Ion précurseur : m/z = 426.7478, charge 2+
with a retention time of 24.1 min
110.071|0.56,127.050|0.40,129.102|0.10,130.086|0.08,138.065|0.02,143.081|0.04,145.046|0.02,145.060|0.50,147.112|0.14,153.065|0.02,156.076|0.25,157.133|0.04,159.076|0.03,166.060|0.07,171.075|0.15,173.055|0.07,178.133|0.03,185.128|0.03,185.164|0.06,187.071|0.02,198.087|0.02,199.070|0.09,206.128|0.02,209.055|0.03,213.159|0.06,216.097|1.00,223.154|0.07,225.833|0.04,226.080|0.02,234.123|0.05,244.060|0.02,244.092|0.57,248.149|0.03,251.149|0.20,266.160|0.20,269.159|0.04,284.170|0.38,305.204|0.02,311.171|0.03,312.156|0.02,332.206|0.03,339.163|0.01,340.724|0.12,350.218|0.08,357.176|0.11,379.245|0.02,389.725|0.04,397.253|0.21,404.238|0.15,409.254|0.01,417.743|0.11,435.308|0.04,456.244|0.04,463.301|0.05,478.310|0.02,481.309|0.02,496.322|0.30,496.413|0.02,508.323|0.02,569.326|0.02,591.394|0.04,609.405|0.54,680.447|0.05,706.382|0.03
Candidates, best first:
1. [+57.0215]-DALVLHK (more likely than not, 70%)
2. D[+57.0215]ALVLHK (less likely, 20%)
Source protein: Protein polybromo-1 (PBRM1, Q86U86)
Location: 748-754
Organism: Homo sapiens
Measured neutral mass: 851.481 Da
Fragment assignments, taking the likeliest candidate: 147.112 y1+ | 284.170 y2+ | 397.253 y3+ | 496.322 y4+ | 609.405 y5+ | 305.204 y5++ | 680.447 y6+ | 340.724 y6++ | 173.055 b1+ | 244.092 b2+ | 357.176 b3+ | 456.244 b4+ | 569.326 b5+ | 706.382 b6+ | 129.102 y1-H2O+ | 130.086 y1-NH3+ | 266.160 y2-H2O+ | 379.245 y3-H2O+ | 478.310 y4-H2O+ | 226.080 b2-H2O+ | 339.163 b3-H2O+ | 145.060 a1+ | 216.097 a2+ | 417.743 parent-H2O++ | 157.133 int. AL-CO | 185.128 int. AL | 185.164 int. LV-CO | 213.159 int. LV | 223.154 int. LH-CO | 251.149 int. LH | 350.218 int. VLH | 463.301 int. LVLH | 110.071 immonium H

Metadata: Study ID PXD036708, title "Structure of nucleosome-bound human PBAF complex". The origin of the sample is Homo sapiens. Sample details: strain: Expi293F; material: purified recombinant PBAF complex bound to acetylated nucleosome; treatment: DSS cross-linking with ADP-BeF3. Digestion of the proteins employed trypsin. Run on Q Exactive, fragmented with HCD.